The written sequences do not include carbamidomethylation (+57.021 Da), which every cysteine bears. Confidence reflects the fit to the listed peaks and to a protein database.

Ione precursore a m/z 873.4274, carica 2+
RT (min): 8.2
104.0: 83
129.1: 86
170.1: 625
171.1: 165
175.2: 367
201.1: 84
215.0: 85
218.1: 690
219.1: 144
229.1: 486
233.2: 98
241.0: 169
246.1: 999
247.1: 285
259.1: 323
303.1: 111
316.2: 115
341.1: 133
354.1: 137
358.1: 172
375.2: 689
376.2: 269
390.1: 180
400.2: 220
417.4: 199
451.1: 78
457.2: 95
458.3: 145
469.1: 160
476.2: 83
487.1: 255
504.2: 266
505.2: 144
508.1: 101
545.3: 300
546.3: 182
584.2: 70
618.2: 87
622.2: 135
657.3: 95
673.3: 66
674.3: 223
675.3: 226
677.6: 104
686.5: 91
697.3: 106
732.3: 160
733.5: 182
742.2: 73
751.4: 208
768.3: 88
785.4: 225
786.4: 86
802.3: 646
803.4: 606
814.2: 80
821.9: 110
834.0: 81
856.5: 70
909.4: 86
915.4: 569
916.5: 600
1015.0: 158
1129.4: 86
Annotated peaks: y1 = 175.2, y2 = 303.1, y3 = 417.4, y4 = 545.3, y5 = 674.3, y6 = 802.3, y7 = 915.4, y7 2+ = 458.3, y8 2+ = 508.1, y9 = 1129.4, y11 2+ = 686.5, b2 = 246.1, b3 = 375.2, b4 = 504.2, b6 = 732.3, y3-NH3 = 400.2, y5-NH3 = 657.3, y6-NH3 = 785.4, y12-H2O 2+ = 742.2, b2-NH3 = 229.1, b3-NH3 = 358.1, b4-NH3 = 487.1, a2 = 218.1, a4 = 476.2, M immonium = 104.0, y6-NH3 isotope = 786.4
Interpretation: NMEELDVIQEQNKR [confident, 99%]
Elemental formula: C71H120N22O27S
Cleavages seen: 12 of 13
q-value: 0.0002
Stretches of unproven order: N1-M2

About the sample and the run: The peptides result from digestion with trypsin. Source instrument: Orbitrap Fusion Lumos. The fragment scans are low resolution (about ±0.5 m/z).